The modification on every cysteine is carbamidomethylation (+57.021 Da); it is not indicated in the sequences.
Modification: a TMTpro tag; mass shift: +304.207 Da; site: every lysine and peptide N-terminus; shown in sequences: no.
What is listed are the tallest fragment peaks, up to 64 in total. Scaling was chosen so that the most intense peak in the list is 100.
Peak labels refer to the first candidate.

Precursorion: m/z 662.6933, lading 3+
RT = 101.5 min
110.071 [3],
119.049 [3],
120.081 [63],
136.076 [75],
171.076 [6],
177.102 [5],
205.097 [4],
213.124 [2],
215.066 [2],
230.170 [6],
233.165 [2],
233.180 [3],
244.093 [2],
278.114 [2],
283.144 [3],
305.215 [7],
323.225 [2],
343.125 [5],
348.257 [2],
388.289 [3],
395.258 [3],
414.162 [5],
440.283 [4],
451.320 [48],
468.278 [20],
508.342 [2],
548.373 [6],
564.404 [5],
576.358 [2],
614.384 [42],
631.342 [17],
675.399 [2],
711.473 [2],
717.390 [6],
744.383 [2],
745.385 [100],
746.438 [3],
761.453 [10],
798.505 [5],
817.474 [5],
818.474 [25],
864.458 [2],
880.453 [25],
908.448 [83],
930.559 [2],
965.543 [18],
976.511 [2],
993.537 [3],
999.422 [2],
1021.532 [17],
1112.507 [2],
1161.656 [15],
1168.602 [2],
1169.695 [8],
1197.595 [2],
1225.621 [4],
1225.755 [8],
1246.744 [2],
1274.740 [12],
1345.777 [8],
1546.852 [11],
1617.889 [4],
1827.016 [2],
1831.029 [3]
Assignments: [(120.08, "immonium F"), (136.08, "immonium Y"), (177.10, "FG-CO internal"), (205.10, "FG internal"), (278.11, "YN internal"), (305.22, "tag ion"), (440.28, "a1"), (451.32, "y1"), (468.28, "b1"), (614.38, "y2"), (631.34, "b2"), (717.39, "a3"), (745.39, "b3"), (761.45, "y3"), (818.47, "y4"), (880.45, "a4"), (908.45, "b4"), (965.54, "y5"), (993.54, "prec^2"), (1021.53, "b5"), (1168.60, "b6"), (1225.62, "b7")]
Proposed sequence: YYNYIFGFYK - 99%
Elemental formula: C88[13C]14H138N14[15N]4O22; Cleavages seen: 9 of 9; Observed mass: 1985.058 Da

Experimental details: Sample: Rattus norvegicus. enzyme=trypsin. Recorded on Q Exactive HF.